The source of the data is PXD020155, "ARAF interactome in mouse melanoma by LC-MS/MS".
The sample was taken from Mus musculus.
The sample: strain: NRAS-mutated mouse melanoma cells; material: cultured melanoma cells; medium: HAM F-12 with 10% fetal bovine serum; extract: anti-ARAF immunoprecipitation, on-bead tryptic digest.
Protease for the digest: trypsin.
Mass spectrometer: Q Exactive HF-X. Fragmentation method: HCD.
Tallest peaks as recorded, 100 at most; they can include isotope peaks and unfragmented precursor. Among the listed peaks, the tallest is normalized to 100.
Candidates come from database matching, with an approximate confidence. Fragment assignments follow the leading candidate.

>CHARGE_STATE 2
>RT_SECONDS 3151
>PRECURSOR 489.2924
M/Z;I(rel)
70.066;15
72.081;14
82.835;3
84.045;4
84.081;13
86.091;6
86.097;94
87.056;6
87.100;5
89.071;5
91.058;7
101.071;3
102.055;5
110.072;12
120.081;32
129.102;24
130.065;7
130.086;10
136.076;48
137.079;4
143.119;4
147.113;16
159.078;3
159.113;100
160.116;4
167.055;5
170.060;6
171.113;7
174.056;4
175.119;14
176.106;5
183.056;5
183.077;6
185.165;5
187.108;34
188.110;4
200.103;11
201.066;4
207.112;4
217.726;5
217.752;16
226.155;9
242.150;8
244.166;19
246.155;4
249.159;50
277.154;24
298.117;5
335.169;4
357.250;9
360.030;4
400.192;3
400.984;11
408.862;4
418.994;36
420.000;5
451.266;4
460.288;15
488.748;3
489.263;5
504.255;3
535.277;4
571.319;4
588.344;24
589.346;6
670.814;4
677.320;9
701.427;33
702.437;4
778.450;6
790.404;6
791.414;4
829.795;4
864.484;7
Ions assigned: y1 (175.119); y2 (246.155); y4 (460.288); y5 (588.344); y6 (701.427); y7 (864.484); b2 (277.154); y5-NH3 (571.319); a2 (249.159); imm Q-NH3 (84.045); imm L/I (86.097); imm Q (101.071); imm Y (136.076); imm L/I isotope (87.100); imm Y isotope (137.079); y5 isotope (589.346)
Putative peptide: LYLQTLAR (99%)
Calculated monoisotopic mass: 976.5706 Da | Share of listed intensity explained: 37% | Source protein: E3 ubiquitin-protein ligase MYCBP2 (Mycbp2, Q7TPH6) | Species: Mus musculus | Neutral mass: 976.570 Da | Termini: one end was not made by the enzyme | Residues whose order the peaks leave open: T5-L6